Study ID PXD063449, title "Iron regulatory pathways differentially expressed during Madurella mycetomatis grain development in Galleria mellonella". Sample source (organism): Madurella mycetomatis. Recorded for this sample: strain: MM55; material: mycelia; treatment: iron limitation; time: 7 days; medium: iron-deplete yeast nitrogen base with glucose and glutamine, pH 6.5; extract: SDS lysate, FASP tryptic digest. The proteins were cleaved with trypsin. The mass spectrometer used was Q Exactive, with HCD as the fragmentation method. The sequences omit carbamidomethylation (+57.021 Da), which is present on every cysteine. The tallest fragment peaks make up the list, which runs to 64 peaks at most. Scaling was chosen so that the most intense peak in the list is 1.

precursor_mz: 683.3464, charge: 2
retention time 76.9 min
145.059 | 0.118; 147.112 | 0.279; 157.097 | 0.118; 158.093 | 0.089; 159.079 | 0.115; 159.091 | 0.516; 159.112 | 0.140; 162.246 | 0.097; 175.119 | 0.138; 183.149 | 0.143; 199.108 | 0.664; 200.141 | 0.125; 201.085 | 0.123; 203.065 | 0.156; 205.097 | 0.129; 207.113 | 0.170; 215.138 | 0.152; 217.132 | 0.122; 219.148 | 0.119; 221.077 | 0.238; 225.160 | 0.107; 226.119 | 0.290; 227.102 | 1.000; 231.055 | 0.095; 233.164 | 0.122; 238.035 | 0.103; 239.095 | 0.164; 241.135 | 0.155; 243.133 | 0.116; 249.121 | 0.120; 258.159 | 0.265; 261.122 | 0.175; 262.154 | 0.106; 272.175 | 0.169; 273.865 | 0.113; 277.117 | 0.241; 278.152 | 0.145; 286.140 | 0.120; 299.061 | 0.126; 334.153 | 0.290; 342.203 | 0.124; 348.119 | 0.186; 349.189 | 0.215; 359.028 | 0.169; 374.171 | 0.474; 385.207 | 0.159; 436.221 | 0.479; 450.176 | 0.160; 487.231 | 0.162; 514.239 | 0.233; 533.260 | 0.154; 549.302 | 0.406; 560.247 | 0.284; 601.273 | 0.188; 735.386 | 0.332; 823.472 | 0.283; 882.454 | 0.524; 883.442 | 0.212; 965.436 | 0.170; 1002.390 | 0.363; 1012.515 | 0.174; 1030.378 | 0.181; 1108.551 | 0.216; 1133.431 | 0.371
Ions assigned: 147.112 (y1 +K), 278.152 (y2 +M), 349.189 (y3 +A), 436.221 (y4 +S), 549.302 (y5 +L), 735.386 (y6 +W), 882.454 (y7 +F), 1108.551 (y9 +PE), 145.059 (b2 +SG), 261.122 (y2-17), 374.171 (internal PEF), 560.247 (internal PEFW), 159.091 (W immonium)
Peptide call: SGIPEFWLSAMK (high)
PTMs: none | Elemental formula: C64H96N14O17S | Precursor error: -1.2 ppm | Intensity explained: 30% | Bonds covered: 9 of 11 | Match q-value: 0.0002 | Protein match: Nucleosome assembly protein 1 (MMYC01_200720, A0A175WFQ0) | Position in protein: 170-181 | Species: Madurella mycetomatis | Peptide ends: one end was not made by the enzyme